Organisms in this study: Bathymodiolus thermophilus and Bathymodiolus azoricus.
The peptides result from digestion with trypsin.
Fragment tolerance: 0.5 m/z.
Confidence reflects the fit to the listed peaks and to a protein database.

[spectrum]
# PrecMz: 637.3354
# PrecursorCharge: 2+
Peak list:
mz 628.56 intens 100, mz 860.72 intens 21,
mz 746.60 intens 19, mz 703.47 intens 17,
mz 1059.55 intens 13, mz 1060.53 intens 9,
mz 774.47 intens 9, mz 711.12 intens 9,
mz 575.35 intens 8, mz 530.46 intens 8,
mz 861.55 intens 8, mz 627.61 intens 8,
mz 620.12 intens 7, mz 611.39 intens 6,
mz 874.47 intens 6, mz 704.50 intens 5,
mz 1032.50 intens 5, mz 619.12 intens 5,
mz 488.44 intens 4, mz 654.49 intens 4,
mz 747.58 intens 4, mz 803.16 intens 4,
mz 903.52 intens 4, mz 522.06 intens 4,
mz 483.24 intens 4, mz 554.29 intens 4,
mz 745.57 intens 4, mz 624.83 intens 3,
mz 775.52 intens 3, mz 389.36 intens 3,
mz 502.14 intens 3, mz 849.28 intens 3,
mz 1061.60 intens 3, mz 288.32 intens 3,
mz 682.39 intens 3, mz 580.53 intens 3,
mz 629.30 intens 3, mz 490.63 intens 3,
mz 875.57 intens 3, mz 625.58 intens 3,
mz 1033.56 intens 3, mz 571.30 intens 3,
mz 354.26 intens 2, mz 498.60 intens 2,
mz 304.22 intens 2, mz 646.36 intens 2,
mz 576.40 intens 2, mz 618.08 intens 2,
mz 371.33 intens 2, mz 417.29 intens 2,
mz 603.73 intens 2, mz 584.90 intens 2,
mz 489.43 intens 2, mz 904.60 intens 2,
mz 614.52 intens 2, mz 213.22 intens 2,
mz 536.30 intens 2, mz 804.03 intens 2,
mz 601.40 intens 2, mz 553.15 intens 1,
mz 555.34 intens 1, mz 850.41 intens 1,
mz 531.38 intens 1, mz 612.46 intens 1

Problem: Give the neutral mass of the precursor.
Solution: 1272.656 Da. Working: subtract the proton mass 1.00728 from the m/z, then multiply by 2.

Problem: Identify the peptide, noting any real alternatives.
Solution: QLEEAGASVELK
Reliability: 99%
Competing matches: none

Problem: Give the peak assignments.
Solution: 389.36 = y3, 488.44 = y4, 575.35 = y5, 703.47 = y7, 774.47 = y8, 903.52 = y9, 1032.50 = y10, 571.30 = b5, 354.26 = b3-NH3, 483.24 = b4-NH3, 554.29 = b5-NH3, 611.39 = b6-NH3, 682.39 = b7-NH3, 628.56 = prec-H2O 2+, 489.43 = y4 M+1, 555.34 = b5-NH3 M+1, 576.40 = y5 M+1, 612.46 = b6-NH3 M+1, 704.50 = y7 M+1, 775.52 = y8 M+1, 904.60 = y9 M+1, 1033.56 = y10 M+1

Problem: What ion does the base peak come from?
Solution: It is prec-H2O 2+ at m/z 628.56: the whole peptide after loss of water.

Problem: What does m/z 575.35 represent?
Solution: Ion: y5. m/z: 575.35. Corresponds to the last 5 residues (SVELK), charge 1+.

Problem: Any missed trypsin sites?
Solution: No missed sites.

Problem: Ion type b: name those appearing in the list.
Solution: b5.